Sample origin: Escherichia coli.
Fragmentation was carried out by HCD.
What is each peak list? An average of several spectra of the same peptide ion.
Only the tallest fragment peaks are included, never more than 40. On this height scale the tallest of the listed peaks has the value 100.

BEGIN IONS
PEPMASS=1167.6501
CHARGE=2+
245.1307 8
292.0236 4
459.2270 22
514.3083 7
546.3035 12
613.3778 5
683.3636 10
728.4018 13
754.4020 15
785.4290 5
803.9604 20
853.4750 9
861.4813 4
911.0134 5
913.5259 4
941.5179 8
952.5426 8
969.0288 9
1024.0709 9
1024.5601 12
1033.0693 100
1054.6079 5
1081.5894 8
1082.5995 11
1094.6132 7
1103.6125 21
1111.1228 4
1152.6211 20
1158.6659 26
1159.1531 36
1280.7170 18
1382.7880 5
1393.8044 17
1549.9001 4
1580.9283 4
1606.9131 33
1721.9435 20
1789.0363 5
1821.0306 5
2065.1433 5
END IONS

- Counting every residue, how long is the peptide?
  Peptide length = 23 residues.

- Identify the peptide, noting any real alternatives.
  * IGVPFVDGGVIKAEVVAHGRGEK, probability 0.99

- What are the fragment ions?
  - 245.1307: int. PF
- 459.2270: int. PFVD
- 514.3083: b5
- 546.3035: y5
- 613.3778: b6
- 683.3636: y6
- 728.4018: b7
- 754.4020: y7
- 785.4290: b8
- 803.9604: y16^2
- 853.4750: y8
- 861.4813: y17^2
- 911.0134: y18^2
- 913.5259: a10
- 941.5179: b10
- 952.5426: y9
- 1024.0709: y20-H2O^2
- 1024.5601: y20-NH3^2
- 1033.0693: y20^2
- 1054.6079: b11
- 1081.5894: y10
- 1082.5995: y21^2
- 1094.6132: b22^2
- 1111.1228: y22^2
- 1152.6211: y11
- 1158.6659: p-H2O^2
- 1159.1531: p-NH3^2
- 1280.7170: y12
- 1382.7880: b14
- 1393.8044: y13
- 1549.9001: y15
- 1580.9283: b16
- 1606.9131: y16
- 1721.9435: y17
- 1789.0363: b18
- 1821.0306: y18
- 2065.1433: y20

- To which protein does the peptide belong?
  Large ribosomal subunit protein bL21 (rplU, P0AG48), residues 49 to 71.

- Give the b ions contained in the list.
  b5, b6, b7, b8, b10, b11, b14, b16, b18 and b22.

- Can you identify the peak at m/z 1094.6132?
  Peak at m/z 1094.6132, assigned b22^2: the first 22 residues (IGVPFVDGGVIKAEVVAHGRGE), charge 2+.